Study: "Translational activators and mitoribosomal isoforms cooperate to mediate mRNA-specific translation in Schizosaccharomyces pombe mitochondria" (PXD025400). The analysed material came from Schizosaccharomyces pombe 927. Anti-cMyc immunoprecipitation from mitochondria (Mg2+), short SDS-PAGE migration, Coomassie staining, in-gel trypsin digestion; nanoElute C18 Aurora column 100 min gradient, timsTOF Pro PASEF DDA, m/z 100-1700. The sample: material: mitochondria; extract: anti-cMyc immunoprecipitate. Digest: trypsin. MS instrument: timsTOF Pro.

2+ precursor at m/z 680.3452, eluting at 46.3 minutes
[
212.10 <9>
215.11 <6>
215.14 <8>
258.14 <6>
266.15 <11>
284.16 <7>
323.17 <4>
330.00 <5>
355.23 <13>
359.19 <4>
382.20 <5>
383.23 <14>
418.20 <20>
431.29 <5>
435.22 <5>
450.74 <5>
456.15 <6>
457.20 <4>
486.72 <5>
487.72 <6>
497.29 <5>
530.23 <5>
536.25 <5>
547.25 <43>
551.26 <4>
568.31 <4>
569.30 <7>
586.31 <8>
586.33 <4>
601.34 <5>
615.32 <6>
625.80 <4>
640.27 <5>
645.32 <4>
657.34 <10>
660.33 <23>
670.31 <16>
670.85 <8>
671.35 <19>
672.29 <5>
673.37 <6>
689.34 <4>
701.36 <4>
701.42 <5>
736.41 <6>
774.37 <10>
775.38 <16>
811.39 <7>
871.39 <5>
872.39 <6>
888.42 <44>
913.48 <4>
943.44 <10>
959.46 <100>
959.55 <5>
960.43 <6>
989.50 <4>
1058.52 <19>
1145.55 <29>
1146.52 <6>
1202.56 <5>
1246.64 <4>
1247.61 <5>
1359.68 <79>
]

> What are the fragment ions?
y4: 418.20
y5 +E: 547.25
y6 +L: 660.33
y7 +N: 774.37
y8 +N: 888.42
y9 +A: 959.46
y10 +V: 1058.52
y11 +S: 1145.55
b2 +IT: 215.14
b6: 586.31
y2-NH3: 215.11
y5-NH3: 530.23
y8-NH3: 871.39
b3-H2O: 284.16
b4-H2O: 383.23
b6-H2O: 568.31
b6-NH3: 569.30
precursor-H2O++: 671.35
precursor: 1359.68
int. SVA: 258.14
int. TSVA: 359.19
y8-NH3 M+1: 872.39

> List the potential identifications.
#1 ITSVANNLEEGGR: 99%

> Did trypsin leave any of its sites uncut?
It has none.

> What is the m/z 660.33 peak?
m/z 660.33 is due to y6, that is, the last 6 residues (LEEGGR), charge 1+.